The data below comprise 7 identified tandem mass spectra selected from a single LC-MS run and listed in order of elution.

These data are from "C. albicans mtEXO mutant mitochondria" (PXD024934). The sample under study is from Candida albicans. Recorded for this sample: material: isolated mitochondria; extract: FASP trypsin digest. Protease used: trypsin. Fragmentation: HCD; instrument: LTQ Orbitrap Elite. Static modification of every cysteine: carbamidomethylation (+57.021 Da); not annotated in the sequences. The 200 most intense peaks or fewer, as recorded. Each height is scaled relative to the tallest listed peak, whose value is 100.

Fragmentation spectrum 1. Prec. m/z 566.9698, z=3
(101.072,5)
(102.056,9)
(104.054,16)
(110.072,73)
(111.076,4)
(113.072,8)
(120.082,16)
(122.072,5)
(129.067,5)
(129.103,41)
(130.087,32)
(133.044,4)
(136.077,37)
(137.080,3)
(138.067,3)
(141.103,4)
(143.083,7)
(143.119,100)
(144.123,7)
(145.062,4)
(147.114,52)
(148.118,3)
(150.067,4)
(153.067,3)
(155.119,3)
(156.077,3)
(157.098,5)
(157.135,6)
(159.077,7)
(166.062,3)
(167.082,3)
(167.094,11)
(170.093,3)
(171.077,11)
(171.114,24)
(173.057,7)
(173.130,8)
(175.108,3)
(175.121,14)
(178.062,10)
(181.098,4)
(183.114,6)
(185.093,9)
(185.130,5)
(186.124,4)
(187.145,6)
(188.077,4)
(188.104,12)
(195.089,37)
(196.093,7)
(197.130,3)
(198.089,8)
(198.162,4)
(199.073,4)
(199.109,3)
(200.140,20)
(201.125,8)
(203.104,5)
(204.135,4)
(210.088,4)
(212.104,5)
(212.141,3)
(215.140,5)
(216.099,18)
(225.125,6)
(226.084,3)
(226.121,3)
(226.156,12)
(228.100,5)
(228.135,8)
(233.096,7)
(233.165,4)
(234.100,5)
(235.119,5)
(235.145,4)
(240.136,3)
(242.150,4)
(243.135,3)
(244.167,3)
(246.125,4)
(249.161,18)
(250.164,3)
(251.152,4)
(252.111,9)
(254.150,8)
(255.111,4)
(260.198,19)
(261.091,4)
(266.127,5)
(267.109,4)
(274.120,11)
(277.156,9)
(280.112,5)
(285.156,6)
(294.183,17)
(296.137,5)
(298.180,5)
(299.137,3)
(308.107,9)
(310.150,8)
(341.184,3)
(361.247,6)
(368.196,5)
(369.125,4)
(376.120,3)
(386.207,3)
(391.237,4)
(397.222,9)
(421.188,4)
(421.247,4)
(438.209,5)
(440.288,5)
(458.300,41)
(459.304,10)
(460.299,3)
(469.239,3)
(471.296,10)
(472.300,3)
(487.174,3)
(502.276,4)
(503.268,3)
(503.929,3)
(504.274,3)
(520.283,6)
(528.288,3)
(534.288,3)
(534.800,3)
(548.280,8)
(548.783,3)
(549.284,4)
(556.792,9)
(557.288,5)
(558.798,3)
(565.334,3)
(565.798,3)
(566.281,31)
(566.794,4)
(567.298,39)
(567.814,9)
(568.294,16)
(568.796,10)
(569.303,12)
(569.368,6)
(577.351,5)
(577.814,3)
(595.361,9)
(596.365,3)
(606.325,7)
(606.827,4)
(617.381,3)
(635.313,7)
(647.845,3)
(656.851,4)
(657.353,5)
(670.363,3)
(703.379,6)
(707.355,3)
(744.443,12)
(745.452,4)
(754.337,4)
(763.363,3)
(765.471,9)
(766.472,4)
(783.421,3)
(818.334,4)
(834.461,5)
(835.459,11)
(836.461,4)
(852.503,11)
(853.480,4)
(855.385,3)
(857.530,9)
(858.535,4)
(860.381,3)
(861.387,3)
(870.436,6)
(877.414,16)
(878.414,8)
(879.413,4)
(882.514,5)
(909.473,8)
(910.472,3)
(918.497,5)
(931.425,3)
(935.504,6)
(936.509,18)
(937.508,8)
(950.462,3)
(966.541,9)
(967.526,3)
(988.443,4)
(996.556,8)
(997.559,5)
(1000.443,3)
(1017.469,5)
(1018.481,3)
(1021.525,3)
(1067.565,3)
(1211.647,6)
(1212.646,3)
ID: GLNTTGSTNSGLHPTLK selected as M+1 (prob. 99%)
Molecular formula: C71H120N22O26
Calculated mass: 1696.8744 Da
Backbone bonds with an ion: 13 of 16
Assigned peaks: 110.072: imm H; 111.076: imm H iso1; 129.103: y1-H2O; 130.087: y1-NH3; 143.119: a2; 144.123: a2 iso1; 147.114: y1; 148.118: y1 iso1; 171.114: b2; 260.198: y2; 285.156: b3; 298.180: y5²⁺; 361.247: y3; 368.196: b4-H2O; 386.207: b4; 440.288: y4-H2O; 458.300: y4; 459.304: y4 iso1; 469.239: b5-H2O; 577.351: y5-H2O; 577.814: y11²⁺; 595.361: y5; 596.365: y5 iso1; 606.325: y12²⁺; 606.827: y12²⁺ iso1; 647.845: y13-H2O²⁺; 656.851: y13²⁺; 657.353: y13²⁺ iso1; 765.471: y7; 766.472: y7 iso1; 852.503: y8; 966.541: y9; 1211.647: y12; 1212.646: y12 iso1

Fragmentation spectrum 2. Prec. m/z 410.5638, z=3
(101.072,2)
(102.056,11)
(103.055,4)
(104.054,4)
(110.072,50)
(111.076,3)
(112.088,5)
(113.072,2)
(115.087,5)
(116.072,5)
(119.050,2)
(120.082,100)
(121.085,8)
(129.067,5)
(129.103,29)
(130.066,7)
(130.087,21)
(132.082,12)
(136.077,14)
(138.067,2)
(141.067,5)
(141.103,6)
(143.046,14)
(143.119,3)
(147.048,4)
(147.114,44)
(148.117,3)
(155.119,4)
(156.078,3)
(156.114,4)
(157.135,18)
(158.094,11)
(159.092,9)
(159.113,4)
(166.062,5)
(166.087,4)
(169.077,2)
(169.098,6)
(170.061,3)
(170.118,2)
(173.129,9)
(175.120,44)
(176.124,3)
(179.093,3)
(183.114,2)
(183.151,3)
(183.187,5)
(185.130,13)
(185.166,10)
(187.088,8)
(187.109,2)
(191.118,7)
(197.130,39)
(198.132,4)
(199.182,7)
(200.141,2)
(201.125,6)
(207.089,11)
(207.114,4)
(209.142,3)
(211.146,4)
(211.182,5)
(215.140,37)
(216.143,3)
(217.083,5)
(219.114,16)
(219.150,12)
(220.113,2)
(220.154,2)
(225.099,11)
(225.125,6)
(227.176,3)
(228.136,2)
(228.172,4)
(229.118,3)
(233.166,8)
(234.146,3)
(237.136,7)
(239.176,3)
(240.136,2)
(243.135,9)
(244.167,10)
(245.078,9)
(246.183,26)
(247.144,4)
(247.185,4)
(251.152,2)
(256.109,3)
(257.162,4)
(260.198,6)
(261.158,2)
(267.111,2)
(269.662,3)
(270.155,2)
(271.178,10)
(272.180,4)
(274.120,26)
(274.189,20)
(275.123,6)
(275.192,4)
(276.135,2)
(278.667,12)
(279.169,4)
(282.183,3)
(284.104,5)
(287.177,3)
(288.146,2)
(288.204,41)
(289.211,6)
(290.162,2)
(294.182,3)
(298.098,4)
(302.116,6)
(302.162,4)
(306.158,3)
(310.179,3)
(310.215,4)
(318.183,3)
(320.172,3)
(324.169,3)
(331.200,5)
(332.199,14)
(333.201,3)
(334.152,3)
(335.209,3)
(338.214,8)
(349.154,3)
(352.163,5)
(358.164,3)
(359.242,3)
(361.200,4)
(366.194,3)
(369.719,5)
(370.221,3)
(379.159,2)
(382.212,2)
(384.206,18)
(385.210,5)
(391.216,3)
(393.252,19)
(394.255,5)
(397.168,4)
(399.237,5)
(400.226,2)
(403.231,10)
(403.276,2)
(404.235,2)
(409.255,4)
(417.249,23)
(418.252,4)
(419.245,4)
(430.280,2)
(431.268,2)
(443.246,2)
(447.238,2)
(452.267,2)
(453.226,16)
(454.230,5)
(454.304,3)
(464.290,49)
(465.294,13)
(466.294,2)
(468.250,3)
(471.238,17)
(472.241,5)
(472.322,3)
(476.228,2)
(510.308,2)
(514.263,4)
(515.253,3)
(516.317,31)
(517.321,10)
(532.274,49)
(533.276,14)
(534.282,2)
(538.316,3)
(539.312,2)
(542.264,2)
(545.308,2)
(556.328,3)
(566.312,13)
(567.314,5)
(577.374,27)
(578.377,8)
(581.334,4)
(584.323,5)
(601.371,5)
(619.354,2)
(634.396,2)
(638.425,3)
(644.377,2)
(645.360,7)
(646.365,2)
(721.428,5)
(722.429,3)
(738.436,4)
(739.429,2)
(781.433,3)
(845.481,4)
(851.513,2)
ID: FVHSLIDEIR selected as M+1 (prob. 99%)
Molecular formula: C56H89N15O16
Calculated mass: 1227.6612 Da
Backbone bonds with an ion: 8 of 9
Assigned peaks: 102.056: imm E; 110.072: imm H; 111.076: imm H iso1; 112.088: imm R-NH3; 120.082: imm F; 121.085: imm F iso1; 158.094: y1-NH3; 175.120: y1; 176.124: y1 iso1; 219.150: a2; 220.154: a2 iso1; 247.144: b2; 271.178: y2-NH3; 272.180: y2-NH3 iso1; 288.204: y2; 289.211: y2 iso1; 306.158: internal VHS-H2O; 324.169: internal VHS; 358.164: internal IDE; 366.194: b3-H2O; 384.206: b3; 385.210: b3 iso1; 399.237: y3-H2O; 400.226: y3-NH3; 417.249: y3; 418.252: y3 iso1; 443.246: a4; 453.226: b4-H2O; 454.230: b4-H2O iso1; 471.238: b4; 472.241: b4 iso1; 514.263: y4-H2O; 515.253: y4-NH3; 532.274: y4; 533.276: y4 iso1; 534.282: y4 iso2; 556.328: a5; 566.312: b5-H2O; 567.314: b5-H2O iso1; 584.323: b5; 645.360: y5; 646.365: y5 iso1; 845.481: y7

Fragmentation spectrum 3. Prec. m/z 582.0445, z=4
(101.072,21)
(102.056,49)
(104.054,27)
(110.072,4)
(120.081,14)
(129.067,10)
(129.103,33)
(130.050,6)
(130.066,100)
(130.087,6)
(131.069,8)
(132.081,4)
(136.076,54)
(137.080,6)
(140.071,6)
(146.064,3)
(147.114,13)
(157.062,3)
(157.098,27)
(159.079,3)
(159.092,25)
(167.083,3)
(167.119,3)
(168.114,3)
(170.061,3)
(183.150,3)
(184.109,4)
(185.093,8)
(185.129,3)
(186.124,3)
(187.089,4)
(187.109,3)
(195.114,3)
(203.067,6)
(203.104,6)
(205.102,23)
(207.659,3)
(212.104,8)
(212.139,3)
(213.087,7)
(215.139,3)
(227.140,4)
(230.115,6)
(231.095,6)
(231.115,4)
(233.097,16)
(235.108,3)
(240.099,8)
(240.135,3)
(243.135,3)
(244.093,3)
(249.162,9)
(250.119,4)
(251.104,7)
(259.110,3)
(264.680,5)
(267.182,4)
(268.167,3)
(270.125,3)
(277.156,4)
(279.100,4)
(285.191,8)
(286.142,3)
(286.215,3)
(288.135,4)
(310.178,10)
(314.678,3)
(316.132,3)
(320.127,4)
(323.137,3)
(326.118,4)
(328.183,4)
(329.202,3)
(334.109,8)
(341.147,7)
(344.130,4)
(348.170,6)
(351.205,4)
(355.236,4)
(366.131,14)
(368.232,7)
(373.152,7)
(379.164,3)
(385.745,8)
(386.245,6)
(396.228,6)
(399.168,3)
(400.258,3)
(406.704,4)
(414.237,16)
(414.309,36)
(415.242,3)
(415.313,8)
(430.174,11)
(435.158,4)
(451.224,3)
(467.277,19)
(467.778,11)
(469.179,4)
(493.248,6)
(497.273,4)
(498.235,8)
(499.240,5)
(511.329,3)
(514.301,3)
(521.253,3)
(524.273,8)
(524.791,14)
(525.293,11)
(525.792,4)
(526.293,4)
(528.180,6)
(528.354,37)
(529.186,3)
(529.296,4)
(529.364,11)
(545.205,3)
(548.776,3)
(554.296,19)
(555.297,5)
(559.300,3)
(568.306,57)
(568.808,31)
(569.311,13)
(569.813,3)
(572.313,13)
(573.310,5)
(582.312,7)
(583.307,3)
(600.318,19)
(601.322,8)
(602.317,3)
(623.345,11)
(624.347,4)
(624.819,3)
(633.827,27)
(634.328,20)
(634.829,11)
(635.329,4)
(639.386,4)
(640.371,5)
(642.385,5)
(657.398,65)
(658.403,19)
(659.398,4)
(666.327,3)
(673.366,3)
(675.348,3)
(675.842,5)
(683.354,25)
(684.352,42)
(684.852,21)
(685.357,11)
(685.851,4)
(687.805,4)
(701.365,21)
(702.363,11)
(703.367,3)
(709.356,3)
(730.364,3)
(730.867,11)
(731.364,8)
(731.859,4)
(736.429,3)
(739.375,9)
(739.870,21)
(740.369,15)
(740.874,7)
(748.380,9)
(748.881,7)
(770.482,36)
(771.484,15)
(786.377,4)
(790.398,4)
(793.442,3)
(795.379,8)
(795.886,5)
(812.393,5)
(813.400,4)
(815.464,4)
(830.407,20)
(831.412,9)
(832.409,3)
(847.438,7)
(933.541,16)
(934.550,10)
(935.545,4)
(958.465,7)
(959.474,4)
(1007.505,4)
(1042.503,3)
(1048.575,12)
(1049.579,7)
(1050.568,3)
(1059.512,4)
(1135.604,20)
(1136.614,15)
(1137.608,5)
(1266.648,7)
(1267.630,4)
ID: KGVEWTEQTMSDYLENPK[Trimethyl]K (prob. 90%)
Molecular formula: C103H161N25O34S
Calculated mass: 2324.1358 Da
Backbone bonds with an ion: 16 of 18
Assigned peaks: 101.072: imm Q; 102.056: imm E; 104.054: imm M; 129.103: y1-H2O; 130.087: y1-NH3; 136.076: imm Y; 137.080: imm Y iso1; 147.114: y1; 157.098: internal GV; 159.092: imm W; 168.114: b2-H2O; 184.109: internal NP-CO; 186.124: b2; 203.067: internal SD; 205.102: internal TM-CO; 207.659: y3²⁺; 212.104: internal NP; 215.139: internal LE-CO; 230.115: internal QT; 233.097: internal TM; 243.135: internal LE; 244.093: internal EN; 249.162: internal YL-CO; 251.104: internal DY-CO; 264.680: y4²⁺; 267.182: b3-H2O; 268.167: b3-NH3; 270.125: internal WT-H2O; 277.156: internal YL; 279.100: internal DY; 285.191: b3; 286.142: internal GVE; 288.135: internal WT; 316.132: internal EW; 320.127: internal TMS; 323.137: internal ENP-H2O; 329.202: y5²⁺; 334.109: internal MSD; 341.147: internal ENP; 366.131: internal SDY; 385.745: y6²⁺; 386.245: a4; 396.228: b4-H2O; 406.704: b7-H2O²⁺; 414.237: b4; 414.309: y3; 415.242: b4 iso1; 415.313: y3 iso1; 435.158: internal TMSD; 467.277: y7²⁺; 467.778: y7²⁺ iso1; 511.329: y4-NH3; 521.253: b9-H2O²⁺; 524.791: y8²⁺; 525.293: y8²⁺ iso1; 525.792: y8²⁺ iso2; 526.293: y8²⁺ iso3; 528.354: y4; 559.300: y9-H2O²⁺; 568.306: y9²⁺; 568.808: y9²⁺ iso1; 569.311: y9²⁺ iso2; 569.813: y9²⁺ iso3; 600.318: b5; 601.322: b5 iso1; 624.819: y10-H2O²⁺; 633.827: y10²⁺; 634.328: y10²⁺ iso1; 634.829: y10²⁺ iso2; 635.329: y10²⁺ iso3; 639.386: y5-H2O; 640.371: y5-NH3; 657.398: y5; 658.403: y5 iso1; 673.366: a6; 675.348: y11-H2O²⁺; 675.842: y11-NH3²⁺; 683.354: b6-H2O; 684.352: y11²⁺; 684.852: y11²⁺ iso1; 685.357: y11²⁺ iso2; 687.805: b12-H2O²⁺; 701.365: b6; 702.363: b6 iso1; 703.367: b6 iso2; 739.375: y12-H2O²⁺; 739.870: y12-NH3²⁺; 740.369: y12-NH3²⁺ iso1; 740.874: y12-NH3²⁺ iso2; 748.380: y12²⁺; 748.881: y12²⁺ iso1; 770.482: y6; 771.484: y6 iso1; 812.393: b7-H2O; 813.400: b7-H2O iso1; 830.407: b7; 831.412: b7 iso1; 832.409: b7 iso2; 933.541: y7; 934.550: y7 iso1; 935.545: y7 iso2; 958.465: b8; 959.474: b8 iso1; 1048.575: y8; 1049.579: y8 iso1; 1059.512: b9; 1135.604: y9; 1136.614: y9 iso1; 1137.608: y9 iso2; 1266.648: y10

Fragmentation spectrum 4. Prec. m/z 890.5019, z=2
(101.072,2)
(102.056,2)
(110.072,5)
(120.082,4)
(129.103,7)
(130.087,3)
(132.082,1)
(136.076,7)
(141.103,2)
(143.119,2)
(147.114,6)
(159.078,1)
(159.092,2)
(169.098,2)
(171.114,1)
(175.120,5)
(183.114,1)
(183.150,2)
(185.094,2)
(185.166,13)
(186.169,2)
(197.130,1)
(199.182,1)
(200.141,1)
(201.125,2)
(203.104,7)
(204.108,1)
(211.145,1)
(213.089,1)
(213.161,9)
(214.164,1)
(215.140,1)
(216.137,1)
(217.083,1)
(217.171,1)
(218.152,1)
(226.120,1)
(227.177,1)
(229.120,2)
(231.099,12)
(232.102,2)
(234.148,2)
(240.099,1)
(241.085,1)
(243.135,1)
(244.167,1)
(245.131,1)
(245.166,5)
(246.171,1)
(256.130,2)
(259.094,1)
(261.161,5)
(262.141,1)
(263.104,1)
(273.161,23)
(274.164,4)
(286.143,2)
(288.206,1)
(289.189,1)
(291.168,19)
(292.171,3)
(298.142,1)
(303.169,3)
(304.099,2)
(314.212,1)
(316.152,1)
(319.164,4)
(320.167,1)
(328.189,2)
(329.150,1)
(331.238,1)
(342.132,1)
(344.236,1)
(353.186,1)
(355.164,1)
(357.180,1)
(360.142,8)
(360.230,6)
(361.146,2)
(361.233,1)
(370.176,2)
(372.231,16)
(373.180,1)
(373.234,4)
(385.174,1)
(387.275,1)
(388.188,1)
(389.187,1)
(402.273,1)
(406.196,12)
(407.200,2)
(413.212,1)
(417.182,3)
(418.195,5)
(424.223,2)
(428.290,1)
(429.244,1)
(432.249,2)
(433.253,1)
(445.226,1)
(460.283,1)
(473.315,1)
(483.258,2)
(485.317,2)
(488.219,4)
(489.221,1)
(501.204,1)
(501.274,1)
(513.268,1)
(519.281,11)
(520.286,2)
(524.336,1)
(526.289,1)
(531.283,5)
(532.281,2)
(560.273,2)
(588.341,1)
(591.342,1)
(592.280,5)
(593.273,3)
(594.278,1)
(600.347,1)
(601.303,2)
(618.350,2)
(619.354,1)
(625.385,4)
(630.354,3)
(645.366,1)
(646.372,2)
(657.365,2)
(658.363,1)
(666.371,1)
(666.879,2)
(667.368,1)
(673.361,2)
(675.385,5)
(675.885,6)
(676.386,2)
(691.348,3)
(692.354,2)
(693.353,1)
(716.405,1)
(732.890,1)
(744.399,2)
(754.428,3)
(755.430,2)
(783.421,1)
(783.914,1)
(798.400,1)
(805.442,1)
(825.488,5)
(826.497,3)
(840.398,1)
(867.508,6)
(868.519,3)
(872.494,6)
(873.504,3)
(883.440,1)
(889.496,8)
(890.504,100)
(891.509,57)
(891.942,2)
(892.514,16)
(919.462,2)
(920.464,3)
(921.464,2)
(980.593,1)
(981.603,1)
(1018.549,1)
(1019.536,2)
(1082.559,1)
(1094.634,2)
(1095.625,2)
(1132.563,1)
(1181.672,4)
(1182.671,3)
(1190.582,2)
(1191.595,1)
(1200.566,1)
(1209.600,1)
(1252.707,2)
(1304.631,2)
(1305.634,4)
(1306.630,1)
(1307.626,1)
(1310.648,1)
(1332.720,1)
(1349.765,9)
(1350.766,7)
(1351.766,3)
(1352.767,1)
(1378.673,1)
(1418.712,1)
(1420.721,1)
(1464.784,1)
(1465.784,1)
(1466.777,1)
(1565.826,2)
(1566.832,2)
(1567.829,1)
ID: IVTDPASNILETHVIR selected as M+2 (prob. 99%)
Molecular formula: C78H132N22O25
Calculated mass: 1776.9734 Da
Backbone bonds with an ion: 14 of 15
Assigned peaks: 102.056: imm E; 110.072: imm H; 175.120: y1; 185.166: a2; 186.169: a2 iso1; 213.161: b2; 214.164: b2 iso1; 256.130: internal PAS; 288.206: y2; 298.142: internal VTD-H2O; 314.212: b3; 316.152: internal VTD; 370.176: internal PASN; 385.174: internal TDPA; 387.275: y3; 429.244: b4; 483.258: internal PASNI; 524.336: y4; 526.289: b5; 591.342: y10²⁺; 618.350: y11-NH3²⁺; 625.385: y5; 666.371: y12-H2O²⁺; 666.879: y12-NH3²⁺; 675.385: y12²⁺; 675.885: y12²⁺ iso1; 676.386: y12²⁺ iso2; 732.890: y13²⁺; 754.428: y6; 755.430: y6 iso1; 783.421: y14²⁺; 798.400: b8; 867.508: y7; 868.519: y7 iso1; 889.496: parent²⁺; 980.593: y8; 981.603: y8 iso1; 1094.634: y9; 1181.672: y10; 1182.671: y10 iso1; 1252.707: y11; 1332.720: y12-NH3; 1349.765: y12; 1350.766: y12 iso1; 1351.766: y12 iso2; 1352.767: y12 iso3; 1464.784: y13; 1465.784: y13 iso1; 1466.777: y13 iso2; 1565.826: y14; 1566.832: y14 iso1; 1567.829: y14 iso2

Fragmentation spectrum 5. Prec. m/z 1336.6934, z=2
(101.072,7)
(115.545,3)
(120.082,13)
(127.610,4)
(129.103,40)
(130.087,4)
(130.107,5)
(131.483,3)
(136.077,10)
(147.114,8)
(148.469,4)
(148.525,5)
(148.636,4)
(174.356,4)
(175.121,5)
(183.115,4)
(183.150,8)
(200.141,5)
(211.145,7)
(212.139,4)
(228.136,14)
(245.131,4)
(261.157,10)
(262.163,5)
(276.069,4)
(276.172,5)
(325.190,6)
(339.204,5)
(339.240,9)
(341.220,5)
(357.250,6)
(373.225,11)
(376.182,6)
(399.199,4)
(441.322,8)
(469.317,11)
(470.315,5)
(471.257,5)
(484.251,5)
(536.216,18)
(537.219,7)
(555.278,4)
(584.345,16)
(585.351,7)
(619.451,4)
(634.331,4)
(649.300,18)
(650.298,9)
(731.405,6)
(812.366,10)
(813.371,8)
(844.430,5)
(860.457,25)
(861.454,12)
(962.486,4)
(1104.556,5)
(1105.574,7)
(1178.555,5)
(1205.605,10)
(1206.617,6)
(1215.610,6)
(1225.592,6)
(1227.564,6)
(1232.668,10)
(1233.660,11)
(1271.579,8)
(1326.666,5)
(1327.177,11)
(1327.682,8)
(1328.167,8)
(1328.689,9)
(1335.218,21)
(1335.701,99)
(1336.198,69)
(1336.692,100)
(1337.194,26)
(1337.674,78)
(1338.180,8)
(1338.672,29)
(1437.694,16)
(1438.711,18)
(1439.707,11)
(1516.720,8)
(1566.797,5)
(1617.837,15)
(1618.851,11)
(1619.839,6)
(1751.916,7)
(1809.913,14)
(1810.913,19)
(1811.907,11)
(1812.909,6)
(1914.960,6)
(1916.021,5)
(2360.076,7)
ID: KLNIDFEPFKPIN[Deamidated]TSLYLCDNK selected as M+2 (prob. 85%)
Molecular formula: C122H188N28O37S
Calculated mass: 2669.3411 Da
Backbone bonds with an ion: 12 of 21
Assigned peaks: 120.082: imm F; 129.103: y1-H2O; 130.087: y1-NH3; 130.107: y1-H2O iso1; 136.077: imm Y; 147.114: y1; 183.150: internal PI-CO; 200.141: internal LN-CO; 211.145: internal PI; 228.136: internal LN; 245.131: internal PF; 261.157: y2; 276.172: internal FK; 339.204: b3-NH3; 339.240: internal KPI; 341.220: internal LNI; 373.225: internal PFK; 376.182: y3; 441.322: a4; 469.317: b4; 536.216: y4; 537.219: y4 iso1; 584.345: b5; 585.351: b5 iso1; 649.300: y5; 650.298: y5 iso1; 731.405: b6; 812.366: y6; 813.371: y6 iso1; 860.457: b7; 861.454: b7 iso1; 1205.605: b20²⁺; 1232.668: b10; 1326.666: parent-H2O²⁺; 1327.177: parent-NH3²⁺; 1327.682: parent-NH3²⁺ iso1; 1438.711: y12; 1439.707: y12 iso1; 1566.797: y13; 1810.913: y15; 1811.907: y15 iso1; 1812.909: y15 iso2

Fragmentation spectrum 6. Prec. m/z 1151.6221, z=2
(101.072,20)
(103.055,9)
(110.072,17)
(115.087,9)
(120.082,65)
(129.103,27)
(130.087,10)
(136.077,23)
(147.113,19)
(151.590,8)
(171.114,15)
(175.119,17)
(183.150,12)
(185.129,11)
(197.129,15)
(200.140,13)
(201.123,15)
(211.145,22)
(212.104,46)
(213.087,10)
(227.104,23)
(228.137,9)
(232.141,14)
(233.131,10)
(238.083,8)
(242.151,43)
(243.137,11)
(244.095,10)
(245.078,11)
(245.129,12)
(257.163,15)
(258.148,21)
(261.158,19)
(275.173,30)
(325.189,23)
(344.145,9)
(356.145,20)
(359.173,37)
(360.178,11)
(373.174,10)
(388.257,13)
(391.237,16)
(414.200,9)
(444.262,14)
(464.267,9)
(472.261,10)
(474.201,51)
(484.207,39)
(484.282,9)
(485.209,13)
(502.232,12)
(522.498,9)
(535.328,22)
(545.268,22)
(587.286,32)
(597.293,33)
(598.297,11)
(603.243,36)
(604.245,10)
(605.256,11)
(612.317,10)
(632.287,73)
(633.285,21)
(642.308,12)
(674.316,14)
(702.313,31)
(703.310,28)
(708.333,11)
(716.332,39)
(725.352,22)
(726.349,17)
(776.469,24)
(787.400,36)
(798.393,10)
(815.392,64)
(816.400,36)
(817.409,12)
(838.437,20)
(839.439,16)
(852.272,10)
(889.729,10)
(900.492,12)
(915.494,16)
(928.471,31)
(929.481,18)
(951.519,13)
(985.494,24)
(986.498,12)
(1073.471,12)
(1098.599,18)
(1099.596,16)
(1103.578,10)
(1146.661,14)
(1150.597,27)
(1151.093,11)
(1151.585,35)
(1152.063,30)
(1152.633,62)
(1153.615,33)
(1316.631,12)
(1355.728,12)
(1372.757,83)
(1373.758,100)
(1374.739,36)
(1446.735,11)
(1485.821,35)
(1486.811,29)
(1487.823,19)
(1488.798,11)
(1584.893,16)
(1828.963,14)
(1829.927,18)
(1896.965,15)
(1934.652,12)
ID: LPNFDEVLPEEQIQLFIQK selected as M+2 (prob. 99%)
Molecular formula: C107H166N24O32
Calculated mass: 2299.2100 Da
Backbone bonds with an ion: 13 of 18
Assigned peaks: 101.072: imm Q; 120.082: imm F; 129.103: y1-H2O; 130.087: y1-NH3; 147.113: y1; 183.150: a2; 211.145: b2; 257.163: y2-H2O; 258.148: y2-NH3; 275.173: y2; 325.189: b3; 344.145: internal DEV; 356.145: internal PEE; 359.173: internal PNF; 360.178: internal PNF iso1; 388.257: y3; 444.262: a4; 472.261: b4; 474.201: internal PNFD; 484.207: internal PEEQ; 485.209: internal PEEQ iso1; 535.328: y4; 587.286: b5; 597.293: internal PEEQI; 598.297: internal PEEQI iso1; 603.243: internal PNFDE; 604.245: internal PNFDE iso1; 702.313: internal PNFDEV; 703.310: internal PNFDEV iso1; 716.332: b6; 725.352: internal PEEQIQ; 776.469: y6; 787.400: a7; 815.392: b7; 816.400: b7 iso1; 817.409: b7 iso2; 900.492: a8; 928.471: b8; 929.481: b8 iso1; 1146.661: y9; 1355.728: y11-NH3; 1372.757: y11; 1373.758: y11 iso1; 1485.821: y12; 1584.893: y13; 1828.963: y15

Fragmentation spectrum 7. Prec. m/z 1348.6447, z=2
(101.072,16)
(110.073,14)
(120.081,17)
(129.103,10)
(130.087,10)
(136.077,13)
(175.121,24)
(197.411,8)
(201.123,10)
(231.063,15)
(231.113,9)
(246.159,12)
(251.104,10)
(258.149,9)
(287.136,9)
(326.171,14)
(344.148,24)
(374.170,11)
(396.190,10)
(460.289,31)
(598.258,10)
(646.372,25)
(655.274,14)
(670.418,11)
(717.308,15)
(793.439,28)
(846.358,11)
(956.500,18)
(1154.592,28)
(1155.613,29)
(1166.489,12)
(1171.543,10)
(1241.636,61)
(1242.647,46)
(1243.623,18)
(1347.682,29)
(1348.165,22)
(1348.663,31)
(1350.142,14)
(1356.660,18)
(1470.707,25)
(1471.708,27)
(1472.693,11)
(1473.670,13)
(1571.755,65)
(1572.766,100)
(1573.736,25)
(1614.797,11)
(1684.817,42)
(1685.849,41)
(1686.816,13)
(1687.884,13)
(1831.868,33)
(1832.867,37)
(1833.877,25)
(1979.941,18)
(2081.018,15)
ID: DDISGQTFFITNDSPTYFWTLAR selected as M+1 (prob. 99%)
Molecular formula: C124H175N29O39
Calculated mass: 2694.2602 Da
Backbone bonds with an ion: 15 of 22
Assigned peaks: 101.072: imm Q; 120.081: imm F; 136.077: imm Y; 175.121: y1; 201.123: internal IS; 231.063: b2; 246.159: y2; 287.136: internal GQT; 344.148: b3; 374.170: internal SGQT; 460.289: y4; 598.258: b6-H2O; 646.372: y5; 717.308: b7; 793.439: y6; 846.358: b8-H2O; 956.500: y7; 1154.592: y9; 1241.636: y10; 1242.647: y10 iso1; 1356.660: y11; 1470.707: y12; 1471.708: y12 iso1; 1571.755: y13; 1572.766: y13 iso1; 1684.817: y14